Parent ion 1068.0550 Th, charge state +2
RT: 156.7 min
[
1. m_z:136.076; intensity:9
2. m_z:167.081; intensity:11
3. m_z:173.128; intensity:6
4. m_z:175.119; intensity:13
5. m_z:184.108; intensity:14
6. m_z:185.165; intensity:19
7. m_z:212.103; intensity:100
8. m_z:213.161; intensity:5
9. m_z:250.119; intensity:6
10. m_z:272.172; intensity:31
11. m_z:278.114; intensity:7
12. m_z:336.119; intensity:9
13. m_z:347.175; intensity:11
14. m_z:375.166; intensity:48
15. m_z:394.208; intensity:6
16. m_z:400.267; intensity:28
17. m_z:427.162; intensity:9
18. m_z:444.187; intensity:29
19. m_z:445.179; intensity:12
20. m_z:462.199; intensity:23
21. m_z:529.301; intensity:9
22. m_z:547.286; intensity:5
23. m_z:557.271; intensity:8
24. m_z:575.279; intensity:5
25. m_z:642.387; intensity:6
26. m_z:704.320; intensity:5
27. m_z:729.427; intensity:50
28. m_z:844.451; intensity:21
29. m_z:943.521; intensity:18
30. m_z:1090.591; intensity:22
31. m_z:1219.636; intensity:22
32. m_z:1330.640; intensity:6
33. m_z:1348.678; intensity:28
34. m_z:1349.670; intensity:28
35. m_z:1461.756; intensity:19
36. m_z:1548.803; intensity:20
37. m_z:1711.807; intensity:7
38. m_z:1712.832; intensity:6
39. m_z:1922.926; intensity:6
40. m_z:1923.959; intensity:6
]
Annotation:
Imm-Y: 136.076
y1+: 175.119
internal PN-CO: 184.108
a2+: 185.165
internal PN: 212.103
b2+: 213.161
internal NY-CO: 250.119
y2+: 272.172
internal NY: 278.114
internal PNY: 375.166
y3+: 400.267
internal PNYS: 462.199
internal PNYSI: 575.279
y5+: 642.387
internal PNYSIE: 704.320
y6+: 729.427
y7+: 844.451
y8+: 943.521
y9+: 1090.591
y10+: 1219.636
y11+: 1348.678
y11+ isotope: 1349.670
y12+: 1461.756
y13+: 1548.803
y16+: 1922.926
Best match: LVPNYSIEEFVDSLEKPR
Confidence in the match: 0.99
Other possibilities: n/a
Modifications: none
Monoisotopic mass: 2134.0946 Da
Precursor error: +0.4 ppm
Matched intensity: 80%
Backbone bonds with an ion: 13 of 17
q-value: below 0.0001
Source protein: 6-phosphogluconate dehydrogenase, decarboxylating (gnd, B4ESZ4)
Residues: 51-68
Protein's organism: Proteus mirabilis
Precursor neutral mass: 2134.095 Da

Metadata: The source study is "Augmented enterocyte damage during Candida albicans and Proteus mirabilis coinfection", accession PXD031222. The study's record names Candida albicans and Proteus mirabilis HI4320. Sample conditions: strain: HI4320; medium: KBM cell culture medium; treatment: none (unconditioned medium); time: 5 h. Digest: trypsin. Spectrometer: Q Exactive HF.